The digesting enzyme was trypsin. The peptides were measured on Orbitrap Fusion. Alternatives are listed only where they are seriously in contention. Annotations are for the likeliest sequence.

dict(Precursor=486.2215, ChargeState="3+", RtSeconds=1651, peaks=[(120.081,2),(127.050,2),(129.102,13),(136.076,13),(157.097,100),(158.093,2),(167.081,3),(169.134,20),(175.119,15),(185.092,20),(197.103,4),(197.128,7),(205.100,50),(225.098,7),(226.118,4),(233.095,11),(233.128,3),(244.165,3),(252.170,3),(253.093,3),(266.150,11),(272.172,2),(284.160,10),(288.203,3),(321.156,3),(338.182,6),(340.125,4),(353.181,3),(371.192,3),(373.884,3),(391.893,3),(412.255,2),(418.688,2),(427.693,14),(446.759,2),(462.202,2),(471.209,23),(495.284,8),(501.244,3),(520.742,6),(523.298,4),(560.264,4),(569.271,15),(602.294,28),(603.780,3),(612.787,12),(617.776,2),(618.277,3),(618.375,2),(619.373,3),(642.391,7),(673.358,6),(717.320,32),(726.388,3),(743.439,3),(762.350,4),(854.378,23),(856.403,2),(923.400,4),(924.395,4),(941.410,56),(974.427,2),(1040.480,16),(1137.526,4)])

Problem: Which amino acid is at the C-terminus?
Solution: R (arginine).

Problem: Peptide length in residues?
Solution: 12 residues in total.

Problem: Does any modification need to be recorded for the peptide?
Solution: No, none to report.

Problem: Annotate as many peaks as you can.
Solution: 136.076: imm(Y); 157.097: SP-CO internal; 158.093: y1-NH3; 167.081: SP-H2O internal; 169.134: PV-CO internal; 175.119: y1; 185.092: SP internal; 197.103: SH-CO internal; 197.128: PV internal; 205.100: a2; 225.098: SH internal; 233.095: b2; 253.093: HD internal; 266.150: SPV-H2O internal; 284.160: SPV internal; 321.156: y2-NH3; 338.182: y2; 340.125: SHD internal; 371.192: SPVS internal; 418.688: y6-H2O^2; 427.693: y6^2; 462.202: y7-H2O^2; 471.209: y7^2; 501.244: y3; 520.742: y8^2; 560.264: y9-H2O^2; 569.271: y9^2; 602.294: y4; 603.780: y10-H2O^2; 612.787: y10^2; 717.320: y5; 854.378: y6; 923.400: y7-H2O; 924.395: y7-H2O+i; 941.410: y7; 1040.480: y8; 1137.526: y9

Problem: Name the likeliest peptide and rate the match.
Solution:
1. TMSPVSHDTYYR [99%]

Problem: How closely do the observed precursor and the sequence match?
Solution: The error is -1.8 ppm, given a calculated m/z of 486.2224.

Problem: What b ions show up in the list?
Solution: b2.